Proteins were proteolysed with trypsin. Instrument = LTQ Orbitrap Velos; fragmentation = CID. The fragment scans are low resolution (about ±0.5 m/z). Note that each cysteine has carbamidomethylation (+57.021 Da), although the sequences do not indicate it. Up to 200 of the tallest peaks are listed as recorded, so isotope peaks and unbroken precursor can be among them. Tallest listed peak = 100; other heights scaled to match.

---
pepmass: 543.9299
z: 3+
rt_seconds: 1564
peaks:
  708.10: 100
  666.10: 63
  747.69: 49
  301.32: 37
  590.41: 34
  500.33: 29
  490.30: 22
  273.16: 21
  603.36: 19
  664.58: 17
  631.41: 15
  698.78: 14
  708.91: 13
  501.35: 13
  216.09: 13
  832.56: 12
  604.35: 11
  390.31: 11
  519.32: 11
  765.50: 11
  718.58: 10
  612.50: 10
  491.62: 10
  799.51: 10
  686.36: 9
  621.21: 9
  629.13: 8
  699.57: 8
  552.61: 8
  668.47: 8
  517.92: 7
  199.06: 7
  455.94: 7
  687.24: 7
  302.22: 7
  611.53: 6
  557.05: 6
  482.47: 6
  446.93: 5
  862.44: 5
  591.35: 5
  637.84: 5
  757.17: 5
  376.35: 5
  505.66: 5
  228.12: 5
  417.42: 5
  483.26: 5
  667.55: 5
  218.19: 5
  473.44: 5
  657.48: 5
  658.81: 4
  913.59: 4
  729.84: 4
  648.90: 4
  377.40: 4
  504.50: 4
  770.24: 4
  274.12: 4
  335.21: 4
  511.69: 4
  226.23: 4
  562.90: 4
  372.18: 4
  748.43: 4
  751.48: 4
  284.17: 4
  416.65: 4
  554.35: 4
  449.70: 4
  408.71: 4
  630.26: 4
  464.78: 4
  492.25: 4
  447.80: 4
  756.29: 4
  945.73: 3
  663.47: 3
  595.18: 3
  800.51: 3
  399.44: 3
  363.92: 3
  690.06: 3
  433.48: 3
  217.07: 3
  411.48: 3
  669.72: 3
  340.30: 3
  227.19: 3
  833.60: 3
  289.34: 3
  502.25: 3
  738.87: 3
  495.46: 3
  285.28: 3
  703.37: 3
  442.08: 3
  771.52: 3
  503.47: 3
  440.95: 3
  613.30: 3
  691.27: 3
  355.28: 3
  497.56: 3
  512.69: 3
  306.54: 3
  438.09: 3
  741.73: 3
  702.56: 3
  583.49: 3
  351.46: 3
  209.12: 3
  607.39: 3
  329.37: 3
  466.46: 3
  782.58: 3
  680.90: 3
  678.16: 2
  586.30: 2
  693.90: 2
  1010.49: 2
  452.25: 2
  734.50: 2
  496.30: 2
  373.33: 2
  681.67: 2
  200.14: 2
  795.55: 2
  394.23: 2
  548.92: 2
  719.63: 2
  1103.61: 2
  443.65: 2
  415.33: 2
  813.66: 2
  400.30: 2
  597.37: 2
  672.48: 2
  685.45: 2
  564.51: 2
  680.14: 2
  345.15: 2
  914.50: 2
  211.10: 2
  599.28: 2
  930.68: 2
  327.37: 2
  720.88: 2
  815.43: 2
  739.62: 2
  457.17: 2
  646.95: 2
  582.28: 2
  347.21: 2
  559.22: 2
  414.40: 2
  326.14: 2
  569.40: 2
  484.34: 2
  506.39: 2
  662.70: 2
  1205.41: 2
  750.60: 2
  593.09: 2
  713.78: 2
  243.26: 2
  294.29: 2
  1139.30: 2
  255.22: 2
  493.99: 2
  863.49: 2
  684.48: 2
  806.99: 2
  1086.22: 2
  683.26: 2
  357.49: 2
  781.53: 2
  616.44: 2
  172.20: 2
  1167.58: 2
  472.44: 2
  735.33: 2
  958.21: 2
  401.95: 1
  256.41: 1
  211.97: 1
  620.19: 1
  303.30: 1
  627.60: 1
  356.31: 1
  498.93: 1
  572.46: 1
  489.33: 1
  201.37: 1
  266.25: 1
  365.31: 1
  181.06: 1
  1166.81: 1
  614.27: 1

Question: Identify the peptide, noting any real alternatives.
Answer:
* TNSSQLHCVLNSNR (near certain)

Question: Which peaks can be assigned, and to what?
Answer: b2 at 216.09, b4 at 390.31, y4 at 490.30, y8^2 or b5-18 at 500.33, y5 at 603.36, y10^2 at 621.21, b6 at 631.41, y11^2 at 664.58, y12^2 at 708.10, y7 at 862.44, y7 isotope at 863.49

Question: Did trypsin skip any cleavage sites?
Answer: Missed sites: 0.